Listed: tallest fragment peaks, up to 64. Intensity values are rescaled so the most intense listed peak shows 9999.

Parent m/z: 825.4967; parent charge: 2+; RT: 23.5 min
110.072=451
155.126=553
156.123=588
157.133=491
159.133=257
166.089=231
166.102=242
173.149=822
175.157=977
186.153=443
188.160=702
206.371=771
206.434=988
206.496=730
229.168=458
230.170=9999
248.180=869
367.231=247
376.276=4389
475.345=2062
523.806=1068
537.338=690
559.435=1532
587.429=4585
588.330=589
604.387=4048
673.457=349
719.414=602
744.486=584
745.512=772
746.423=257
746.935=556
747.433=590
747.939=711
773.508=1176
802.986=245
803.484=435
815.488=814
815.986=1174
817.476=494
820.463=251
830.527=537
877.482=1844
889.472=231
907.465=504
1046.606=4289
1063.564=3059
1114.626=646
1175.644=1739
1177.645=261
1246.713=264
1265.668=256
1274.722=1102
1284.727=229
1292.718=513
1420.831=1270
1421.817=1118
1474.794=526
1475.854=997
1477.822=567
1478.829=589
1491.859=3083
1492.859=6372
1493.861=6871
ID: [TMT6plex]-K[TMT6plex]WGTDEVK[TMT6plex]
Certainty: 0.99
Modifications: a TMT 6/10/11-plex tag on the N-terminus, a TMT 6/10/11-plex tag on K1 and a TMT 6/10/11-plex tag on K8; Formula: C67[13C]12H127N14[15N]3O20; Monoisotopic mass: 1648.9757 Da; Cleavages seen: 7 of 7; Protein: Annexin A4 (ANXA4, P09525); Residues: 185-192; Species: Homo sapiens; Precursor neutral mass: 1648.979 Da; Order not fixed by the main ion series: none
Peak assignments: 376.276 = y1 +K[TMT6plex], 475.345 = y2 +V, 604.387 = y3 +E, 719.414 = y4 +D, 820.463 = y5 +T, 877.482 = y6 +G, 1063.564 = y7 +W, 587.429 = b1 +[TMT6plex]-K[TMT6plex], 773.508 = b2 +W, 830.527 = b3 +G, 1046.606 = b5 +TD, 523.806 = b5²⁺, 1175.644 = b6 +E, 588.330 = b6²⁺, 1274.722 = b7 +V, 559.435 = a1, 745.512 = a2, 1246.713 = a7, 230.170 = cleaved tag

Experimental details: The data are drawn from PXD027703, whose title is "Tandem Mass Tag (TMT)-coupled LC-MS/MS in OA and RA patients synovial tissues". The analysed material came from Homo sapiens. The sample: run type: fraction series; material: synovial tissue; mixed groups: rheumatoid arthritis pools and osteoarthritis pools; extract: high pH reversed-phase peptide fraction. The proteins had been digested by trypsin. Which instrument and fragmentation? Q Exactive and HCD.